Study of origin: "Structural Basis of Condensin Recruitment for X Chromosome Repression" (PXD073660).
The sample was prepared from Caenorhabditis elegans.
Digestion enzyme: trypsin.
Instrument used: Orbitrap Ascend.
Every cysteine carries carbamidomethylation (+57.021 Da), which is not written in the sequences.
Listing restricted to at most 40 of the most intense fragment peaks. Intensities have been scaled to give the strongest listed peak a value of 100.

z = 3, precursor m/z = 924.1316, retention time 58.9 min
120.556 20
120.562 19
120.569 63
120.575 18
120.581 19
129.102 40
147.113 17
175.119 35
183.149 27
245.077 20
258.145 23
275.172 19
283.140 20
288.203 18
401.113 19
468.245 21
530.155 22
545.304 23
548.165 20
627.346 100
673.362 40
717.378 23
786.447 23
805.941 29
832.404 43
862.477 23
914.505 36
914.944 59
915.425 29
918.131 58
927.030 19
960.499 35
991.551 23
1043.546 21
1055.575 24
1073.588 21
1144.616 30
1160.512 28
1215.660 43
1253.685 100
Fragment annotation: y1-H2O 129.102, y1 147.113, y2-NH3 258.145, y2 275.172, internal PNA 283.140, b3-H2O 401.113, b4-H2O 530.155, b4 548.165, y6 717.378, y15^2+ 805.941, y7 832.404, y16^2+ 862.477, prec-H2O^3+ 918.131, y8 960.499, y19^2+ 1055.575, y9 1073.588, y10 1144.616, b9 1160.512, y11 1215.660
Proposed peptide: E(+14.02)CDELEEKLPNAIAALKDAELEQK
Confidence: 75%
Other candidates: ECD(+14.02)ELEEKLPNAIAALKDAELEQK - 10%; anything else - 15%
Positional isomers that this scan does not fully resolve.
From protein: Mitotic chromosome and X-chromosome-associated protein mix-1 (mix-1, Q09591) | Protein's organism: Caenorhabditis elegans | Measured neutral mass: 2769.373 Da